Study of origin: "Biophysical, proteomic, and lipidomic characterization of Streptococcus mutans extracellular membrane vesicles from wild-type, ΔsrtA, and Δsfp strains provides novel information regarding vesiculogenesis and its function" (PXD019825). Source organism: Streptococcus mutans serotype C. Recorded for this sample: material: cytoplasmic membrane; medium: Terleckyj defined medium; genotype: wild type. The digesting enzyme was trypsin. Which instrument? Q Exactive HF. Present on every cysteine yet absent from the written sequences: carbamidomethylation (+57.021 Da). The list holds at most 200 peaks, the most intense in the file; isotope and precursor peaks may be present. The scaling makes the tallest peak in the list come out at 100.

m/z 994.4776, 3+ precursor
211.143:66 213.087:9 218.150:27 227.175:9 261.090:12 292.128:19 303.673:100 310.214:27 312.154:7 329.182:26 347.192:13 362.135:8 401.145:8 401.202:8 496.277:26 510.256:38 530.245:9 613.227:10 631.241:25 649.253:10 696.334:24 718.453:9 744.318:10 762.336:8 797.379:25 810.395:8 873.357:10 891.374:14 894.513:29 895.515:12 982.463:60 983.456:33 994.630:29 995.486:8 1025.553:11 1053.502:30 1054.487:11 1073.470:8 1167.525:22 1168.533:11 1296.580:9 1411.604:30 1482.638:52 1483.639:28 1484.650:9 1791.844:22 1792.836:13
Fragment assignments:
- int(PL), 211.14
- b2-H2O, 213.09
- y2, 218.15
- int(ME), 261.09
- int(VPL), 310.21
- y3-H2O, 329.18
- y3, 347.19
- b3, 362.14
- int(ESAI), 401.20
- int(PLVAD), 496.28
- y4, 510.26
- b6-H2O, 631.24
- b6, 649.25
- y5, 696.33
- b7-H2O, 744.32
- b7, 762.34
- y6, 797.38
- b8-H2O, 873.36
- b8, 891.37
- y8, 982.46
- y9, 1053.50
- b10-H2O, 1073.47
- y10, 1167.53
- y10 isotope, 1168.53
- y11, 1296.58
- y12, 1411.60
- y13, 1482.64
- y13 isotope, 1483.64
- y13 2nd isotope, 1484.65
- y16, 1791.84
- y16 isotope, 1792.84
Call: ETMESAIELSVPLVADENAGQTWYEAK (prob. 0.99)
Calculated mass: 2980.4012 Da | Precursor error: +3.3 ppm | Intensity explained: 69% | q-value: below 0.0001 | Source protein: DNA polymerase I (polA, A0AAX1K1A8) | Taxon: Streptococcus mutans | Observed mass: 2980.411 Da | Order taken from the database: E1-M3, E4-A6, L9-V11, P12-V14, G20-Q21, A26-K27